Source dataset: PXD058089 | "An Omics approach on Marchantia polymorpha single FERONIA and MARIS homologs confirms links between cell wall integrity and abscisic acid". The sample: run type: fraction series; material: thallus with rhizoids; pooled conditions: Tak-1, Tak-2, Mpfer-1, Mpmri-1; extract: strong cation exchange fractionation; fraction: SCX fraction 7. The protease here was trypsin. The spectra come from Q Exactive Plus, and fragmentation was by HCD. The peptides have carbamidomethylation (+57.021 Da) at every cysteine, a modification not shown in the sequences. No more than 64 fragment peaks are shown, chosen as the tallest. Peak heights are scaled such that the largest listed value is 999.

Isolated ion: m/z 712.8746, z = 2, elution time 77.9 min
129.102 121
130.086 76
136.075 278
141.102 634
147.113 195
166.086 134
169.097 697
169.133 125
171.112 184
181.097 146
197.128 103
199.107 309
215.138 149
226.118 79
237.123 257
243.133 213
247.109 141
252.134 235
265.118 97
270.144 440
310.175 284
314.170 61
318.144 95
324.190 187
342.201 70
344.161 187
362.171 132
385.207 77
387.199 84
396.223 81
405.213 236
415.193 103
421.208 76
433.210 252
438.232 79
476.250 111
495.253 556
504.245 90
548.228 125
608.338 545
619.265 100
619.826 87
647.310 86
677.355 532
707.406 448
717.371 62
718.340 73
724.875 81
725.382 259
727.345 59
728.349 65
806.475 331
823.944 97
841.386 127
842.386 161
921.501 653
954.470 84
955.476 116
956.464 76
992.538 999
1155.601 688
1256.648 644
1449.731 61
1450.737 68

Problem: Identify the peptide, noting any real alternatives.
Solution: APTYADVVLGQYK (99%)

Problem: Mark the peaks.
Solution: 129.102 y1-H2O+, 130.086 y1-NH3+, 136.075 Imm-Y, 141.102 a2+, 147.113 y1+, 169.097 b2+, 171.112 int. LG, 181.097 int. PT-H2O, 199.107 int. PT, 237.123 int. TY-CO, 247.109 int. TY-H2O, 252.134 b3-H2O+, 265.118 int. TY, 270.144 b3+, 310.175 y2+, 314.170 int. DVV, 344.161 int. PTY-H2O, 362.171 int. PTY, 385.207 int. ADVV, 405.213 a4+, 415.193 b4-H2O+, 421.208 y3-NH3+, 433.210 b4+, 438.232 y3+, 476.250 a5+, 495.253 y4+, 504.245 b5+, 608.338 y5+, 619.265 b6+, 619.826 y11-H2O++, 677.355 y12++, 707.406 y6+, 718.340 b7+, 806.475 y7+, 921.501 y8+, 992.538 y9+, 1155.601 y10+, 1256.648 y11+
Another precursor seems to contribute: ELVM(+15.99)PVPALNVINGGSHAGNK, charge 3, m/z 711.71; its peaks: 243.133 b2+, 342.201 b3+, 727.345 y8+, 841.386 y9+, 954.470 y10+